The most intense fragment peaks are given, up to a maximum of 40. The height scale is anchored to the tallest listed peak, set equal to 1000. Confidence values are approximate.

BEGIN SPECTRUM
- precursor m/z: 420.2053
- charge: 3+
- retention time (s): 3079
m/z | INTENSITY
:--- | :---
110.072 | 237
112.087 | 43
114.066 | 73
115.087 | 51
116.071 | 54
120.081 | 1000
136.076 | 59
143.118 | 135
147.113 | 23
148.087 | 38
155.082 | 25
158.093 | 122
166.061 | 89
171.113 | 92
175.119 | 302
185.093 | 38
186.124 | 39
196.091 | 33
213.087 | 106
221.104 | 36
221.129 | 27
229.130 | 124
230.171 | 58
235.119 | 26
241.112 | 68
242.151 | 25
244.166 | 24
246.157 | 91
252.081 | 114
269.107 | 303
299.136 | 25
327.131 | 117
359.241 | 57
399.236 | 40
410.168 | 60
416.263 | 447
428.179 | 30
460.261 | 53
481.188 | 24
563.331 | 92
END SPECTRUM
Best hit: MHPDNTFGLAR (0.99)
Elemental formula: C54H83N17O16S
Cleavages seen: 7 of 10
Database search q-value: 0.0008
Protein: Mitochondrial import inner membrane translocase subunit TIM50-C (ttm50, Q9W4V8)
Residues: 337-347
Observed mass: 1257.594 Da
Assigned peaks:
175.12 → y1
246.16 → y2
359.24 → y3
416.26 → y4
563.33 → y5
269.11 → b2
481.19 → b4
158.09 → y1-NH3
229.13 → y2-NH3
399.24 → y4-NH3
241.11 → a2
143.12 → internal-GL-CO
171.11 → internal-GL
185.09 → internal-PD-CO
213.09 → internal-PD
235.12 → internal-HP
242.15 → internal-GLA
327.13 → internal-PDN
428.18 → internal-PDNT
110.07 → Imm-H
112.09 → Imm-R-NH3
120.08 → Imm-F

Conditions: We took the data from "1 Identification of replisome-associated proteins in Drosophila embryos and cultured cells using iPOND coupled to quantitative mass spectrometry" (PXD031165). The material is from Drosophila melanogaster. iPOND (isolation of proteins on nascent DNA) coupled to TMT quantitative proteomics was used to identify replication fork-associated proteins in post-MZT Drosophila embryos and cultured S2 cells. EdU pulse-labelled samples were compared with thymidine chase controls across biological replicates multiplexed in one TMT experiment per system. The sample: extract: iPOND streptavidin pull-down of EdU-labelled nascent chromatin; multiplexed conditions: EdU pulse and thymidine chase replicates. The sample was digested using trypsin. How were the ions fragmented? By HCD.